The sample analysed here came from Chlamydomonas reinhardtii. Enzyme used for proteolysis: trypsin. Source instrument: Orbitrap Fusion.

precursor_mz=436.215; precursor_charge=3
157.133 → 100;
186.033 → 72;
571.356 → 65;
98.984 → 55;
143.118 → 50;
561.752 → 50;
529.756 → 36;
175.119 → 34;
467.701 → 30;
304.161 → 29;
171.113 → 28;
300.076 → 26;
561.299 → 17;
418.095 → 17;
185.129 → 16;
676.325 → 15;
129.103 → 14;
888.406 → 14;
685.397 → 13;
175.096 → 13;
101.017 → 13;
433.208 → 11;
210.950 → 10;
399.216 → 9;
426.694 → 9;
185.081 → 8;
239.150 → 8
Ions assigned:
175.119 → y1 +R
304.161 → y2 +E
433.208 → y3 +E
561.299 → y4 +K
676.325 → y5 +D
561.752 → y9 2+
185.129 → b2 +AL
888.406 → y7-CH4SO
467.701 → y7-H2O 2+
529.756 → y9-CH4SO 2+
157.133 → a2
Best hit: ALGLEM[+15.9949]DKEER (99%)
Molecular formula: C53H91N15O21S; Calculated mass: 1305.6235 Da; Share of listed intensity explained: 46%; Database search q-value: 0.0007; Protein's organism: Chlamydomonas reinhardtii; Observed mass: 1305.623 Da